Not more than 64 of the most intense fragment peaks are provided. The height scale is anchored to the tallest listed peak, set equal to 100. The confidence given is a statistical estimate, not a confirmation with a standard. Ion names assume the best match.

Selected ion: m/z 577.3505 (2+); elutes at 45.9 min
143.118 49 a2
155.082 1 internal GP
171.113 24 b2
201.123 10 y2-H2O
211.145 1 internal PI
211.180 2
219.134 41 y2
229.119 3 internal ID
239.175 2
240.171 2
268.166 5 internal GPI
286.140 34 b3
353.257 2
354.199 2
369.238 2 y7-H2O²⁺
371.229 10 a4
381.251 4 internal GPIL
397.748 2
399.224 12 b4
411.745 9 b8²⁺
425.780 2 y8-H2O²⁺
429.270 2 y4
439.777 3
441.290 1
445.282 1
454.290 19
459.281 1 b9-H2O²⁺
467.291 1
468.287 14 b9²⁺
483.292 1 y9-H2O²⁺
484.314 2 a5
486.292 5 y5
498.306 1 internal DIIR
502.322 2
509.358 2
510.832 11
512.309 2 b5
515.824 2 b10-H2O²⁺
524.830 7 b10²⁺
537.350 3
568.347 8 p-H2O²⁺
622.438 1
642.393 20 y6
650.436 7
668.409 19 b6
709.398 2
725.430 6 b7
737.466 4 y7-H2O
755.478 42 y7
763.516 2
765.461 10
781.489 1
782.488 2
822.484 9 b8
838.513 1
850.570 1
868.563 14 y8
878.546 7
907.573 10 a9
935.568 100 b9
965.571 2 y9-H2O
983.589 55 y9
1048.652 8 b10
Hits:
- GIDIIRGPILS	99%
Mods: none | Molecular formula: C52H92N14O15 | Explained intensity: 86% | Bonds covered: 9 of 10 | Neutral mass: 1152.686 Da

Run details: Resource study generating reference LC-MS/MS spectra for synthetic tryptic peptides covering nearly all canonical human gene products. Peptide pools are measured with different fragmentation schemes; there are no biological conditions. Sample details: run type: standard. MS2 fragmentation method: HCD. The sample consists of synthetic peptides.